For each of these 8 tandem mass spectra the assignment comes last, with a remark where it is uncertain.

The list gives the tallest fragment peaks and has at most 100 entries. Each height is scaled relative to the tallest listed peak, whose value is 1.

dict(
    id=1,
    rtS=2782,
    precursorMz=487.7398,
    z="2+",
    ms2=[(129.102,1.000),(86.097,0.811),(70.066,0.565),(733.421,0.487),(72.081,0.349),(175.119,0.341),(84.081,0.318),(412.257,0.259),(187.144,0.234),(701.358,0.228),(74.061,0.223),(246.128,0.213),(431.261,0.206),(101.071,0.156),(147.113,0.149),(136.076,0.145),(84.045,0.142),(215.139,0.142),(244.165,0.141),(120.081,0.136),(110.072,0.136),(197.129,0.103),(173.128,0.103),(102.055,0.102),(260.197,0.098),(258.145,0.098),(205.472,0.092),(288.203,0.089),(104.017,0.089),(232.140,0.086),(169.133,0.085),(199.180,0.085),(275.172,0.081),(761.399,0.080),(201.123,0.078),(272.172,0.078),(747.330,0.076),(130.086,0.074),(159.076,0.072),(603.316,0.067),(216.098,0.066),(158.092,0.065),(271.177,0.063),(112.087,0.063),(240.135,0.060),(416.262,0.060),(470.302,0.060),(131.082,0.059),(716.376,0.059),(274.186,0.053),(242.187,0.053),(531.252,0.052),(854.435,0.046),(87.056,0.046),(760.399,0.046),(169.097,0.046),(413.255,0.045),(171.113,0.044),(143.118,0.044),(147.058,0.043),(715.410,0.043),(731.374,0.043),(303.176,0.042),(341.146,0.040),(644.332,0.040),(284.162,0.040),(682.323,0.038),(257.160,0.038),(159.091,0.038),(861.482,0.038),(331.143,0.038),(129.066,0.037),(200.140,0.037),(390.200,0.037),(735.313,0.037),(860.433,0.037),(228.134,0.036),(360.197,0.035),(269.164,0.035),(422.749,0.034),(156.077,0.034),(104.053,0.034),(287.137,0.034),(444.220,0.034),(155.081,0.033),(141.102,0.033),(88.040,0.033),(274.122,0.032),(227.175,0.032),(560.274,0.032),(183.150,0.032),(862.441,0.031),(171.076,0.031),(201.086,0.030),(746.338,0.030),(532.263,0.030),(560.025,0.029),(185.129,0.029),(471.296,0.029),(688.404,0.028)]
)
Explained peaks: 175.119 is y1 +R, 232.140 is y2 +G, 644.332 is y6, 701.358 is y7 +G, 274.122 is b2 +C[Propionamide]V, 331.143 is b3 +G, 444.220 is b4 +L, 531.252 is b5 +S, 158.092 is y1-NH3, 147.058 is a1, 246.128 is a2, 240.135 is internal-GLS-H2O, 258.145 is internal-GLS, 70.066 is Imm-P, 72.081 is Imm-V, 86.097 is Imm-L/I, 88.040 is Imm-D, 112.087 is Imm-R-NH3
What it could be:
1. C[Propionamide]VGLSPDGR	45%
Measured neutral mass: 973.465 Da

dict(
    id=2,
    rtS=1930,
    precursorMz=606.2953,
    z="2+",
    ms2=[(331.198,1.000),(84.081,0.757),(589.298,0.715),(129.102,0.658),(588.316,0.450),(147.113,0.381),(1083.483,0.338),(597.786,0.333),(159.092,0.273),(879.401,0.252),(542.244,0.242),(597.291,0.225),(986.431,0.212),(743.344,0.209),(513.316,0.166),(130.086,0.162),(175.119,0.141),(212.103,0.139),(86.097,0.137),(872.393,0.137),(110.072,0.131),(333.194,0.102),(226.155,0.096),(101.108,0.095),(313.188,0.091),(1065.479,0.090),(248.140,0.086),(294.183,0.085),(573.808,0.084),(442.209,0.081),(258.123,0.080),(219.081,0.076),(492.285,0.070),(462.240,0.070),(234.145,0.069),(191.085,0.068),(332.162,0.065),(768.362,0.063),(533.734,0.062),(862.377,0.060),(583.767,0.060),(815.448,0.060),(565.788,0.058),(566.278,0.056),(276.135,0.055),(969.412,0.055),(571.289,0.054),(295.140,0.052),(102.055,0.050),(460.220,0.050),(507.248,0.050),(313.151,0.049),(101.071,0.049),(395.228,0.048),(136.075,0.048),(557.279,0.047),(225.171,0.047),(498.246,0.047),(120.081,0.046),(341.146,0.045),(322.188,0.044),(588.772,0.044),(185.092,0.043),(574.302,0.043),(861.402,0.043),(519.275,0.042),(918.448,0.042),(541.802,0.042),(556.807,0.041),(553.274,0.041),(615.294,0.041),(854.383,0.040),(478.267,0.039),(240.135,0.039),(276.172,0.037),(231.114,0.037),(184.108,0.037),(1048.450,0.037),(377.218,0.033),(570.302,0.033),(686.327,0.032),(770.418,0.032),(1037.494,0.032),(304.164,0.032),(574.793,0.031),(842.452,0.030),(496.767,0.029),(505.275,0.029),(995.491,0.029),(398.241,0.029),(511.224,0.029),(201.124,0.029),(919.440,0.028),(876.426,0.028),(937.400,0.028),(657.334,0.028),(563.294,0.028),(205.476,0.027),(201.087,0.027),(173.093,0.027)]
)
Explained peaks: 147.113 is y1 +K, 333.194 is y2 +W, 615.294 is y5 +D[Dehydrated]GQ, 686.327 is y6 +A, 743.344 is y7 +G, 872.393 is y8 +E, 986.431 is y9 +N, 1083.483 is y10 +P, 542.244 is y10 2+, 226.155 is b2 +KP, 597.291 is b6, 879.401 is b9 +D[Dehydrated]GQ, 1065.479 is b10 +W, 129.102 is y1-H2O, 130.086 is y1-NH3, 854.383 is y8-H2O, 969.412 is y9-NH3, 533.734 is y10-NH3 2+, 322.188 is b3-H2O, 861.402 is b9-H2O, 862.377 is b9-NH3, 1048.450 is b10-NH3, 101.108 is a1, 597.786 is parent-NH3 2+, 341.146 is internal-PNE, 84.081 is Imm-K-NH3, 101.071 is Imm-Q, 102.055 is Imm-E, 159.092 is Imm-W
What it could be:
1. KPNEGAD[Dehydrated]GQWK	85%
Mods: dehydration on D7 | Explained intensity: 47% | Taxon: Homo sapiens | Measured neutral mass: 1210.576 Da

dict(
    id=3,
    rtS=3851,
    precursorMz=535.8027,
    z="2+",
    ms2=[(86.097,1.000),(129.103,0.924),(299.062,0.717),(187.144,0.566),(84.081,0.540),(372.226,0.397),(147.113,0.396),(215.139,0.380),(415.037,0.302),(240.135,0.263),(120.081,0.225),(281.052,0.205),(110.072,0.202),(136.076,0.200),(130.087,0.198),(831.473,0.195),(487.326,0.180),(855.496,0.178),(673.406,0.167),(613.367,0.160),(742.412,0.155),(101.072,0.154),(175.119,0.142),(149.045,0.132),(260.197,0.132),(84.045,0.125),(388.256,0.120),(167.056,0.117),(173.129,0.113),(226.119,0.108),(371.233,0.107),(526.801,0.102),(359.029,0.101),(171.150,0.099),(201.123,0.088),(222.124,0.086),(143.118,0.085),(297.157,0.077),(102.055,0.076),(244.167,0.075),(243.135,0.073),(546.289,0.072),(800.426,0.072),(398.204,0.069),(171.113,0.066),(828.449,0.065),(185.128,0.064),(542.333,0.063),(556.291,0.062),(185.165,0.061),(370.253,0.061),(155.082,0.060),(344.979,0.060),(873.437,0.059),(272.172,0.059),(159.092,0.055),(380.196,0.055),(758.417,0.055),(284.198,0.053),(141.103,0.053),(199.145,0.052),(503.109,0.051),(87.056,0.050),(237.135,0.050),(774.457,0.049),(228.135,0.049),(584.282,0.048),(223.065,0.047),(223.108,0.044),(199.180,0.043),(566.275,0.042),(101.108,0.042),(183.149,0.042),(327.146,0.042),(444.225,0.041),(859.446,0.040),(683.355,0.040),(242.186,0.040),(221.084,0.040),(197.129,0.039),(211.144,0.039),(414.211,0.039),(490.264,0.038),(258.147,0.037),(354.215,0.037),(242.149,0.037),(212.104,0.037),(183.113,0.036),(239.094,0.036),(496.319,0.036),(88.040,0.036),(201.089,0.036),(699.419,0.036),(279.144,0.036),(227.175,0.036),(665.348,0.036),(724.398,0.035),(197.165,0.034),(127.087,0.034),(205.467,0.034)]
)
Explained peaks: 147.113 is y1 +K, 260.197 is y2 +L, 388.256 is y3 +Q, 487.326 is y4 +V, 244.167 is y4 2+, 673.406 is y5 +W, 774.457 is y6 +T, 831.473 is y7 +G, 240.135 is b2 +[Glu->pyro-Glu]-EK, 297.157 is b3 +G, 398.204 is b4 +T, 584.282 is b5 +W, 683.355 is b6 +V, 129.103 is y1-H2O, 130.087 is y1-NH3, 242.186 is y2-H2O, 371.233 is y3-NH3, 222.124 is b2-H2O, 223.108 is b2-NH3, 279.144 is b3-H2O, 380.196 is b4-H2O, 566.275 is b5-H2O, 665.348 is b6-H2O, 84.045 is a1, 556.291 is a5, 526.801 is parent-H2O 2+, 444.225 is internal-GTWV, 84.081 is Imm-K-NH3, 86.097 is Imm-L/I, 101.072 is Imm-Q, 101.108 is Imm-K, 102.055 is Imm-E, 159.092 is Imm-W
What it could be:
1. [Glu->pyro-Glu]-EKGTWVQLK	70%
Measured neutral mass: 1069.591 Da

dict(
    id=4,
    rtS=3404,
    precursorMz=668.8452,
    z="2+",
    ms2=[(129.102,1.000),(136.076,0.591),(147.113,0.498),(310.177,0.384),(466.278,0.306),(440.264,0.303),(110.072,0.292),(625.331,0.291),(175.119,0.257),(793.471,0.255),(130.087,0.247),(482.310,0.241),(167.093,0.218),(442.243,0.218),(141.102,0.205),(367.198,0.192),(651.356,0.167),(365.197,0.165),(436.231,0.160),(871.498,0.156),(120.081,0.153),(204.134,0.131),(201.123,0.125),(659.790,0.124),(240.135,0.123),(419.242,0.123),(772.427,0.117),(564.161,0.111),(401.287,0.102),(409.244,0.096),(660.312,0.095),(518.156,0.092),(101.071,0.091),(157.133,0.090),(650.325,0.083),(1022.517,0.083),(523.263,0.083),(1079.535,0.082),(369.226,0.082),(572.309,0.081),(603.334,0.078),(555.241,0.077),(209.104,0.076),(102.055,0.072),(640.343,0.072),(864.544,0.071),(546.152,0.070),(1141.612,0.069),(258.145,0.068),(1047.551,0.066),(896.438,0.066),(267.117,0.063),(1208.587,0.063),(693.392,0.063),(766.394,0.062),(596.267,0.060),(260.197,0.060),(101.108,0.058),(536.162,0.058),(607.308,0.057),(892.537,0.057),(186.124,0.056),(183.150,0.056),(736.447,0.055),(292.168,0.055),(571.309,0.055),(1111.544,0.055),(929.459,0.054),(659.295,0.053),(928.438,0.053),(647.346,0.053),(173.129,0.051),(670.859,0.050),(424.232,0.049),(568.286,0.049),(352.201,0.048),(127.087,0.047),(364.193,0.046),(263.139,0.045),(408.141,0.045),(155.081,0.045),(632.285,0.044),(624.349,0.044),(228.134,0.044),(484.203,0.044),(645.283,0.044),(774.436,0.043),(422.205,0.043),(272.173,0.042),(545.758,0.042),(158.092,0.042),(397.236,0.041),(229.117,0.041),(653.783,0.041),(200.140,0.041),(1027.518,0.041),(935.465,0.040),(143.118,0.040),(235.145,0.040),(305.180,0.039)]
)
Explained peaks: 147.113 is y1 +K, 310.177 is y2 +Y, 409.244 is y3 +V, 572.309 is y4 +Y, 772.427 is y6 +SI, 1022.517 is y8 +SY, 1208.587 is y9 +E[Carbamidomethyl], 928.438 is b7, 1027.518 is b8 +V, 129.102 is y1-H2O, 130.087 is y1-NH3, 292.168 is y2-H2O, 101.108 is a1, 136.076 is Imm-Y
What it could be:
1. KE[Carbamidomethyl]SYSIYVYK	25%
Measured neutral mass: 1335.676 Da

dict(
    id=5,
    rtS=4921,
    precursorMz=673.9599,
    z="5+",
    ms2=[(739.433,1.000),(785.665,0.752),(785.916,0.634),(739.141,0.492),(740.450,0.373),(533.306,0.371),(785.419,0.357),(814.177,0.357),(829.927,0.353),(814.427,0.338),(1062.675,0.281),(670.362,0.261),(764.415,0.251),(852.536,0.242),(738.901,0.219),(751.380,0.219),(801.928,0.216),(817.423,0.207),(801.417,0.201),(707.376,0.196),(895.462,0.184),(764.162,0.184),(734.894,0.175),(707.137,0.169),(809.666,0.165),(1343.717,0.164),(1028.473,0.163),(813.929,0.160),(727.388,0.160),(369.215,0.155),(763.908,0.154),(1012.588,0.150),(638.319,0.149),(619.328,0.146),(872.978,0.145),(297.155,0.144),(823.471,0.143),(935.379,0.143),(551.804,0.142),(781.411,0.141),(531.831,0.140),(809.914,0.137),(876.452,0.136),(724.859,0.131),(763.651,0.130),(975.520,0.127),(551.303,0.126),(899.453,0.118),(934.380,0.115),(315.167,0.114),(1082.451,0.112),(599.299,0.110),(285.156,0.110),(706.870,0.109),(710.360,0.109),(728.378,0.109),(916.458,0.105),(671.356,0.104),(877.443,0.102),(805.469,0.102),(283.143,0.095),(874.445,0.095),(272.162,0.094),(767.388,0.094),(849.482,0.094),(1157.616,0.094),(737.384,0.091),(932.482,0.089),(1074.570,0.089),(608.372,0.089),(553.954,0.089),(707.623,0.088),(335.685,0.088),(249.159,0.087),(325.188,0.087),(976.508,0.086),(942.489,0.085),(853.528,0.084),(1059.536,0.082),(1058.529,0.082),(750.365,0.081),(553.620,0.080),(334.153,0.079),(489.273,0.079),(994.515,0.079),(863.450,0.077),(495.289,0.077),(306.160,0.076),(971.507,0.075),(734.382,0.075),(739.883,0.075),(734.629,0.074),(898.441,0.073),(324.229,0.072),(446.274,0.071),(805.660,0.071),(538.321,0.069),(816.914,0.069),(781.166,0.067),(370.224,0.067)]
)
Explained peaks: 446.274 is y4, 533.306 is y5 +S, 727.388 is y6 +H[Carbamidomethyl], 874.445 is y7 +F, 1074.570 is y9 +TV, 724.859 is y13 2+, 781.411 is y14 2+ +I, 829.927 is y15 2+ +P, 553.620 is y15 3+, 898.441 is y16 2+ +H, 599.299 is y16 3+, 315.167 is b3 +LNS, 710.360 is y6-NH3, 1157.616 is y10-H2O, 297.155 is b3-H2O, 671.356 is b12-NH3 2+, 670.362 is parent-H2O 5+, 553.954 is y15 3+ isotope
What it could be:
1. LNSVQSSERPLFLVHPIEGSTTVFH[Carbamidomethyl]SLASR	30%
Measured neutral mass: 3364.763 Da

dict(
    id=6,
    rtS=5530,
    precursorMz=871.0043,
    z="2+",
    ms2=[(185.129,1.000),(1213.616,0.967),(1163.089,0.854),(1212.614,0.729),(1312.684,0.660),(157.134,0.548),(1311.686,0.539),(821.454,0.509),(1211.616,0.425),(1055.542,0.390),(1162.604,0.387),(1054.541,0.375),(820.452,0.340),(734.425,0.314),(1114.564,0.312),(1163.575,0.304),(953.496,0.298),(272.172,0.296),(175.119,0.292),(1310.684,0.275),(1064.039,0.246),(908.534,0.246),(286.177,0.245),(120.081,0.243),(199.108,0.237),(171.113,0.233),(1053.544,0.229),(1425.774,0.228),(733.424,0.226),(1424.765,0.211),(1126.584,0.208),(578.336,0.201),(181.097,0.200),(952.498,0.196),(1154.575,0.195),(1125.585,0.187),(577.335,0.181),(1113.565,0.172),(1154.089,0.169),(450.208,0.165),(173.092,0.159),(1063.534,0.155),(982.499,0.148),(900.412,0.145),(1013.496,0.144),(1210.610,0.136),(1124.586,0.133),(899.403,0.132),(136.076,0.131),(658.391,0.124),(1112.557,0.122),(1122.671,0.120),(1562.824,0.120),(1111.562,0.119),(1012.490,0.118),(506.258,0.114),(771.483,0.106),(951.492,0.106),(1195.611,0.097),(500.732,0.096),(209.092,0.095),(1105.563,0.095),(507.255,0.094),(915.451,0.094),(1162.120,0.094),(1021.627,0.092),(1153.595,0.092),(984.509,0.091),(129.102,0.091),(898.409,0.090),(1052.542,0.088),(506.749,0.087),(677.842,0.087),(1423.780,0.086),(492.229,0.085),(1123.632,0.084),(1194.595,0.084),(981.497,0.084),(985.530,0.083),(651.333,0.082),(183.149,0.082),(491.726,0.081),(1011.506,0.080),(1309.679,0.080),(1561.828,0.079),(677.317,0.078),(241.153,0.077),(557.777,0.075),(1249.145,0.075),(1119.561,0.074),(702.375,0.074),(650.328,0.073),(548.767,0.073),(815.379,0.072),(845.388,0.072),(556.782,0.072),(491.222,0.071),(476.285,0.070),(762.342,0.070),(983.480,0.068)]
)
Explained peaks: 175.119 is y1 +R, 658.391 is y6, 771.483 is y7 +L, 908.534 is y8 +H, 1021.627 is y9 +I, 1122.671 is y10 +T, 209.092 is b2 +[Glu->pyro-Glu]-EP, 506.258 is b5 +PLS, 734.425 is b14 2+, 702.375 is b7-H2O, 181.097 is a2
What it could be:
1. [Glu->pyro-Glu]-EPPLSLTIHLTSPVVR	40%
Measured neutral mass: 1739.994 Da

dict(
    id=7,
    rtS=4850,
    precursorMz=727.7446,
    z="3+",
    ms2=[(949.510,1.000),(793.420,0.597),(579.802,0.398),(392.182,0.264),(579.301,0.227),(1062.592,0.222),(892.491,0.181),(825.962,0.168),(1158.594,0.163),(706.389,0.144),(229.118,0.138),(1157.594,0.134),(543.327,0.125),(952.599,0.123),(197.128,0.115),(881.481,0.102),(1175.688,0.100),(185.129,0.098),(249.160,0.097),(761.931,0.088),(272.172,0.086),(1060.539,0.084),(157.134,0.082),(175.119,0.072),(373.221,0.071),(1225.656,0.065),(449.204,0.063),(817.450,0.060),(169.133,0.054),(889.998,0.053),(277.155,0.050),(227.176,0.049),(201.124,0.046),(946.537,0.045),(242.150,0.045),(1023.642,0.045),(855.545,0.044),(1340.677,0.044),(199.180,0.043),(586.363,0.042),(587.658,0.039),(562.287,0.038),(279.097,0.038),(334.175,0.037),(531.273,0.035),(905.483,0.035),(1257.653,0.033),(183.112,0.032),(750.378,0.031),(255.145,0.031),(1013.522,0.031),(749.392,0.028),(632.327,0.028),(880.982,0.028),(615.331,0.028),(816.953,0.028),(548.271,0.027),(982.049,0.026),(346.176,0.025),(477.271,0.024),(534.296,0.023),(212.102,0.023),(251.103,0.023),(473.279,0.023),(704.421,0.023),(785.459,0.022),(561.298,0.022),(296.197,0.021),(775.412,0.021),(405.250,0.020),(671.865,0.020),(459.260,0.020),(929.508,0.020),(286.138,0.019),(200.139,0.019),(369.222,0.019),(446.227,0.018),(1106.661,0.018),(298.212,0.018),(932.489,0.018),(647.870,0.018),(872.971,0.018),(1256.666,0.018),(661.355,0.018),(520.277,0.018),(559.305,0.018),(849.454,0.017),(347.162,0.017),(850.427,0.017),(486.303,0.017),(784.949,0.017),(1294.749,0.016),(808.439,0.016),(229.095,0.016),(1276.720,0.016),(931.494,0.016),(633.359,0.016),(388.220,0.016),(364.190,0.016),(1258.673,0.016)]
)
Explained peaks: 175.119 is y1 +R, 473.279 is y4 +QAV, 586.363 is y5 +I, 855.545 is y8 +GLV, 952.599 is y9 +P, 1023.642 is y10 +A, 185.129 is b2 +LA, 298.212 is b3 +L, 1158.594 is b10, 157.134 is a2
What it could be:
1. LALQQDLTSM[Carbamidomethyl]APGLVIQAVR	25%
2. [Carbamidomethyl]-LALQQDLTSMAPGLVIQAVR	5%
3. LALQQD[Carbamidomethyl]LTSMAPGLVIQAVR	5%
These differ only in where the modification sits.
Measured neutral mass: 2180.212 Da

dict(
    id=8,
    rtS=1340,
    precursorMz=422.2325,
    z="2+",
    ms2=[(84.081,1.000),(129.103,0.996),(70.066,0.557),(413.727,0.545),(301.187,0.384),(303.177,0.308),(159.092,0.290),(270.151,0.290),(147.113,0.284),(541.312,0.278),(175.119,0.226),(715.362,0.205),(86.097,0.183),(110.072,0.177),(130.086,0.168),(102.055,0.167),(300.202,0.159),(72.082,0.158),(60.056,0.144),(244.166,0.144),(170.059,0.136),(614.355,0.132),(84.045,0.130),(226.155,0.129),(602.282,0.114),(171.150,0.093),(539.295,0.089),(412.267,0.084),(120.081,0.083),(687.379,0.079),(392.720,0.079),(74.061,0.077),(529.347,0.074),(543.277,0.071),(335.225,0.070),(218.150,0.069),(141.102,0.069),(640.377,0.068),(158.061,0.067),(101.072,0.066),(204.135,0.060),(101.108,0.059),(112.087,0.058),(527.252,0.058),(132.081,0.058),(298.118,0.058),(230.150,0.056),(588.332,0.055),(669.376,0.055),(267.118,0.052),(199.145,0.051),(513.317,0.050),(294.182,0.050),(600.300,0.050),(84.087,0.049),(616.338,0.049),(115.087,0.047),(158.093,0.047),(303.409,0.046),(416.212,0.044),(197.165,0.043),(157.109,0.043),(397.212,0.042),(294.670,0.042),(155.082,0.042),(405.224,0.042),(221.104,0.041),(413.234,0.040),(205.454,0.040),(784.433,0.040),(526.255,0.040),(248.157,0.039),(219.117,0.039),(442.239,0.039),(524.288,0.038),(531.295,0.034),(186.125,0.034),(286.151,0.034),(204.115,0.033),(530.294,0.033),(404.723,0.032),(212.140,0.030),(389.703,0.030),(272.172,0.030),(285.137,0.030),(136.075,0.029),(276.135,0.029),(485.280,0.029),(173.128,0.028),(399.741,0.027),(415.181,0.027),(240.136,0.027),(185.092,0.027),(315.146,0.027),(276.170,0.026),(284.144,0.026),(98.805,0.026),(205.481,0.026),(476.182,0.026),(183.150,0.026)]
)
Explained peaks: 147.113 is y1 +K, 244.166 is y2 +P, 301.187 is y3 +G, 416.212 is y4 +D, 602.282 is y5 +E[Carbamidomethyl], 715.362 is y6 +L, 543.277 is b4, 600.300 is b5 +G, 129.103 is y1-H2O, 130.086 is y1-NH3, 226.155 is y2-H2O, 526.255 is b4-NH3, 101.108 is a1, 415.181 is internal-LE[Carbamidomethyl]D, 70.066 is Imm-P, 84.081 is Imm-K-NH3, 86.097 is Imm-L/I
What it could be:
1. KLE[Carbamidomethyl]DGPK	70%
Measured neutral mass: 842.450 Da

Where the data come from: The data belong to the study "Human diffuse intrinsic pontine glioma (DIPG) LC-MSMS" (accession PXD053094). Taxonomy: Homo sapiens. Recorded for this sample: material: anti-Flag immunoprecipitate from whole-cell lysate; extract: Flag affinity pull-down, SDS-PAGE gel bands. Proteolysis: trypsin. Instrument used: Q Exactive HF. Fragmentation used: HCD.